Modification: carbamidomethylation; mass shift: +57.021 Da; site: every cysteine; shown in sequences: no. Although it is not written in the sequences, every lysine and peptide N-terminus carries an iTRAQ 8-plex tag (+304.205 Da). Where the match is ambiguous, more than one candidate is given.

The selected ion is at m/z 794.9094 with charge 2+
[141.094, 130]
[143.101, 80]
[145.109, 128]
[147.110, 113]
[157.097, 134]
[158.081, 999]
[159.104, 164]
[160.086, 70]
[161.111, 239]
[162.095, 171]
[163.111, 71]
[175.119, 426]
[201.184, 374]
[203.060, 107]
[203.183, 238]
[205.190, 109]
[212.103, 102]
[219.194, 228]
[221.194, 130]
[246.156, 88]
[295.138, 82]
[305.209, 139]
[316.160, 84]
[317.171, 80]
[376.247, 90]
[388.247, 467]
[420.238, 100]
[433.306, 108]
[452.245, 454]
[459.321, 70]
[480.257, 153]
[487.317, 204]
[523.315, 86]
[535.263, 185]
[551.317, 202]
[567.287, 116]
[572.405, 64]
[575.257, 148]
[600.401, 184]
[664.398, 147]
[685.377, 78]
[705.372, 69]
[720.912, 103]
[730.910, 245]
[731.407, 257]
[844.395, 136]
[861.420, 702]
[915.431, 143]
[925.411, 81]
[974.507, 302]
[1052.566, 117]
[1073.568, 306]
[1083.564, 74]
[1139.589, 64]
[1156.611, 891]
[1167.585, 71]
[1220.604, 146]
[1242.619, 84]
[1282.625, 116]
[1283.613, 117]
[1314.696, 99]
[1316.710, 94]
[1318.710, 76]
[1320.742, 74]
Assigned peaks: y1 at 175.119 | y2 at 246.156 | y4 at 480.257 | y5 at 567.287 | y8 at 925.411 | b1 at 452.245 | b2 at 551.317 | b3 at 664.398 | y3-NH3 at 316.160 | y8-CH4SO at 861.420 | y9-CH4SO at 974.507 | y10-CH4SO at 1073.568 | b2-CH4SO at 487.317 | b3-CH4SO at 600.401 | a2 at 523.315
Top hit: M(ox)VLPNM(ox)SFSAR
Estimated confidence: 0.99
Lower-ranked matches: none in contention
Chemical formula: C61[13C]7H113N18[15N]O20S2
Calculated monoisotopic mass: 1587.8056 Da
Bond coverage: 7 of 10
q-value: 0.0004
Protein: Mitochondrial carrier protein (PHATRDRAFT_11083, B7FUW3)
Taxon: Phaeodactylum tricornutum

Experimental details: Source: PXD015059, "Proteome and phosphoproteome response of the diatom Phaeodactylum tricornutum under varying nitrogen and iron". The material is from Phaeodactylum tricornutum. Sample details: material: cells. The digesting enzyme was trypsin. Spectra were acquired on LTQ Orbitrap Velos.